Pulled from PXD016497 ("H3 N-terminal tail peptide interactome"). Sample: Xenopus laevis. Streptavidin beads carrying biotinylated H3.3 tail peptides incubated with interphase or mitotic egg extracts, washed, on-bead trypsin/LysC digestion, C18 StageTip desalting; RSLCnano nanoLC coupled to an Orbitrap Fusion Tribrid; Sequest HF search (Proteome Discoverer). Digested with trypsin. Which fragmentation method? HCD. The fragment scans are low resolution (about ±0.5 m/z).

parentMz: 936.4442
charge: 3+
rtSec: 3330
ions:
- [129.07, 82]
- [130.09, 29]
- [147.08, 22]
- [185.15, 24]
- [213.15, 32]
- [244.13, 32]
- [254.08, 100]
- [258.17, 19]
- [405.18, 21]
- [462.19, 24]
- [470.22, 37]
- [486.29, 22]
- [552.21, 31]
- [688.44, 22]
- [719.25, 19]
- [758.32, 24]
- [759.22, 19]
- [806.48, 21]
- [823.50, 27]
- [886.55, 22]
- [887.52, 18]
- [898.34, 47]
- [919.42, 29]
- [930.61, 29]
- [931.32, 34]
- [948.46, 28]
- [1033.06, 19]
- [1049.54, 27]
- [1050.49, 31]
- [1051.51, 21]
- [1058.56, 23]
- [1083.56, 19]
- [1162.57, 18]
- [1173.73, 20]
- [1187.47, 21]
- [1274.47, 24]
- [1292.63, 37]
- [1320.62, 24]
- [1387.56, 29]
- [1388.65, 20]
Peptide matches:
- DLREEDQTAESIKNQMTVQEWEK, 99%
Monoisotopic mass: 2806.3080 Da
Precursor error: +1.0 ppm
Matched intensity: 49%
Bonds covered: 11 of 22
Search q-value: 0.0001
Neutral mass: 2806.311 Da
Residues whose order the peaks leave open: L2-A9, N14-Q15, T17-V18, Q19-E20, W21-E22
Interpreted peaks: 147.08 y1 +K, 462.19 y3 +WE, 719.25 y5 +QE, 919.42 y7 +TV, 1050.49 y8 +M, 1292.63 y10 +NQ, 898.34 y22(3+), 1058.56 b9, 1187.47 b10 +E, 1274.47 b11 +S, 1387.56 b12 +I, 1173.73 b20(2+), 129.07 y1-18, 258.17 y2-18, 806.48 b14-18(2+), 486.29 a4, 758.32 b6 or b13(2+), 930.61 parent-18(3+), 1051.51 y8 13C, 1388.65 b12 13C